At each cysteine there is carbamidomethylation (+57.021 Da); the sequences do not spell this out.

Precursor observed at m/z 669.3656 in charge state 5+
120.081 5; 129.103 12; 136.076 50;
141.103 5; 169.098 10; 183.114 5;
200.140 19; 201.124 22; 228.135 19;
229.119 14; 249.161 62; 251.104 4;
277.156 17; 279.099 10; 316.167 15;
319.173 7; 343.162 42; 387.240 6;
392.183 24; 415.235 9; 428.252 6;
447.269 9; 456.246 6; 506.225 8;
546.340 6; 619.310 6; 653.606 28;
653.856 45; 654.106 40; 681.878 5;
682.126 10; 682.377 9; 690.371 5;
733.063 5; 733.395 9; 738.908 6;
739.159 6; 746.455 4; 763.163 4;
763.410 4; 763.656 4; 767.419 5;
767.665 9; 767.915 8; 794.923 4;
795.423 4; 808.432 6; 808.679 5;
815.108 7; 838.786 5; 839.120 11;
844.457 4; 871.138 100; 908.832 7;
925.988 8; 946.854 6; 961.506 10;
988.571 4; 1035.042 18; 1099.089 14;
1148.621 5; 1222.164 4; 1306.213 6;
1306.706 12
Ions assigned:
m/z 319.17: y3
m/z 447.27: y4
m/z 546.34: y5
m/z 746.46: y7
m/z 794.92: y14++
m/z 844.46: y15++
m/z 925.99: y16++
m/z 961.51: y17++
m/z 1035.04: y18++
m/z 1099.09: y19++
m/z 733.06: y19+++
m/z 1148.62: y20++
m/z 1222.16: y21++
m/z 815.11: y21+++
m/z 838.79: y22+++
m/z 1306.21: y23++
m/z 871.14: y23+++
m/z 908.83: y24+++
m/z 946.85: y25+++
m/z 277.16: b2
m/z 392.18: b3
m/z 619.31: b5
m/z 249.16: a2
m/z 141.10: int PA-CO
m/z 169.10: int PA
m/z 183.11: int LS-H2O
m/z 200.14: int LN-CO
m/z 201.12: int LS
m/z 228.14: int LN
m/z 229.12: int DL
m/z 251.10: int YD-CO
m/z 279.10: int YD
m/z 316.17: int PAF
m/z 343.16: int DLN
m/z 415.24: int PAFV
m/z 456.25: int DLNI
m/z 506.23: int YDLN
m/z 120.08: imm F
m/z 136.08: imm Y
m/z 733.40: y19+++ 13C
m/z 795.42: y14++ 13C
m/z 839.12: y22+++ 13C
m/z 1306.71: y23++ 13C
Best match: IYDLNIPAFVKFAYVAEREDELSLVKGSR
P(correct): 99%
Alternatives: none in contention
Mods: none; Elemental formula: C154H240N38O45; Calculated mass: 3341.7660 Da; Error: +7.7 ppm; Matched intensity: 73%; Cleavages seen: 18 of 28; Protein's organism: Homo sapiens; Neutral mass: 3341.792 Da; Residues the ladder does not order: I1-Y2, A16-L22, S23-L24, G27-R29

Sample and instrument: Species of origin: Homo sapiens. Digestion of the proteins employed trypsin. How were the ions fragmented? By HCD.